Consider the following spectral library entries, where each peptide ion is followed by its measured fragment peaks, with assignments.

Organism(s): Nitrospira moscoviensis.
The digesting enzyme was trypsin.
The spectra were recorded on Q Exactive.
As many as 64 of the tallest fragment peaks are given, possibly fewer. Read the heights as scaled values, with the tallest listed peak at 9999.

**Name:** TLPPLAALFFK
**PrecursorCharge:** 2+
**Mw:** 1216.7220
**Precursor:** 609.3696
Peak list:
86.097   5493 <imm(L/I)>
98.061   683
101.072   1160
102.055   379
110.072   436
120.081   5000 <imm(F)>
126.056   985
129.103   3296 <y1-H2O>
130.087   1721 <y1-NH3>
136.076   589
142.123   321
143.118   577
147.113   3144 <y1>
159.092   245
167.056   346
167.118   433 <internal-PP-CO>
173.129   456
175.119   727
183.150   2990 <internal-LP-CO>
185.129   321 <internal-LA>
187.144   9999 <a2>
195.113   519 <internal-PP>
211.144   1693 <internal-LP>
212.142   261
215.139   1875 <b2>
221.085   243
239.096   964
256.166   583 <internal-LAA>
276.172   479 <y2-H2O>
282.181   910 <internal-PLA>
285.010   581
294.181   2251 <y2>
299.061   650
308.197   1248 <internal-LPP>
325.223   493
332.197   340 <internal-ALF>
353.219   1228 <internal-PLAA>
355.070   2074
379.234   1345 <internal-PPLA>
403.234   421 <internal-AALF>
422.277   245
438.308   259
441.251   1199 <y3>
450.272   1448 <internal-PPLAA>
453.777   2846 <y8^2+>
466.304   931 <internal-PLAAL>
502.303   3459 <y9^2+>
535.361   502
550.304   237
554.338   666 <y4>
563.357   1926 <internal-PPLAAL>
585.373   289
597.337   247
613.372   938 <internal-PLAALF>
625.372   931 <y5>
682.435   544
696.409   2390 <y6>
710.424   1400
809.493   1689 <y7>
829.492   242
857.484   333
906.546   3376 <y8>
908.540   292
1003.601   1195 <y9>
Probability correct: 0.99

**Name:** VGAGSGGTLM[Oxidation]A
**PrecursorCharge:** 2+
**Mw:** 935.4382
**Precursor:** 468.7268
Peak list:
70.066   1127
72.082   9999 <imm(V)>
74.061   793 <imm(T)>
84.082   1216
86.097   6415 <imm(L/I)>
90.056   1011 <y1>
95.086   308
101.072   563 <internal-GA-CO>
110.072   1237
120.081   807
123.081   3872
127.087   365
129.066   611 <internal-GA>
129.103   2763 <a2>
136.076   895
145.061   1150 <internal-GS>
145.098   322
155.082   482
157.097   3520 <b2>
173.092   3244 <y2-CH4SO>
173.128   399
175.119   623
180.102   612
183.114   517
189.993   1473
191.085   468
210.034   638
219.080   619 <y2-H2O>
225.021   337
226.028   348
228.008   530
228.135   594 <b3>
237.091   3610 <y2>
239.089   333
242.025   341
249.057   712
250.029   448
252.044   411
253.105   375
254.024   539
261.127   443 <internal-LM[Oxidation]>
262.065   790
263.073   305
266.060   309
268.040   929
269.100   372
269.136   562
276.081   515
286.178   335 <y3-CH4SO>
292.077   818
306.092   399
327.683   294
328.061   1936
350.175   323 <y3>
354.077   1076
368.092   1066
450.135   641
452.190   398
455.227   384
551.257   460
569.269   1637 <b8-H2O>
583.282   431
587.282   427 <b8>
682.354   596 <b9-H2O>
Probability correct: 0.99

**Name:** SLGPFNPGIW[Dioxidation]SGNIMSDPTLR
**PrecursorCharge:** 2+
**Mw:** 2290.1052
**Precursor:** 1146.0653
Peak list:
159.092   240 <imm(W)>
169.096   250
172.107   251
175.119   1415 <y1>
181.097   273
185.129   300
186.124   252
212.104   341 <internal-NP>
217.135   1278 <internal-PF-CO>
228.136   322 <internal-NI>
238.142   406
240.135   285 <b3-H2O>
240.171   433
245.129   843 <internal-PF>
258.146   299 <b3>
261.157   331
262.119   255 <internal-FN>
262.156   547
268.167   520 <internal-LGP>
269.125   467 <internal-NPG>
302.151   577 <internal-GPF>
316.172   410
320.161   342
337.186   231 <b4-H2O>
359.172   1482 <internal-PFN>
372.228   273 <y3-NH3>
389.252   231 <y3>
407.194   402
416.195   797 <internal-GPFN>
468.295   410 <y4-H2O>
469.279   401 <y4-NH3>
470.352   299
484.258   325 <b5-H2O>
486.237   1229 <internal-PGIW[Dioxidation]>
486.304   9999 <y4>
490.280   286
502.267   308 <b5>
512.254   281
553.277   374
571.290   594
581.280   548
598.304   316 <b6-H2O>
599.283   1145 <b6-NH3>
601.334   403 <y5>
678.303   262
688.368   291 <y6>
753.364   244 <b8-NH3>
819.405   917 <y7>
866.437   231 <b9-NH3>
933.462   263
997.483   236
1103.554   868 <y10>
1190.580   2558 <y11>
1245.589   350 <b12>
1390.641   508 <y12-H2O>
1408.654   1526 <y12>
1521.739   306 <y13>
1578.769   524 <y14>
1644.758   691
1657.786   460 <y15-H2O>
1658.816   335
1675.818   2634 <y15>
1789.862   263 <y16>
1790.828   258
Probability correct: 0.90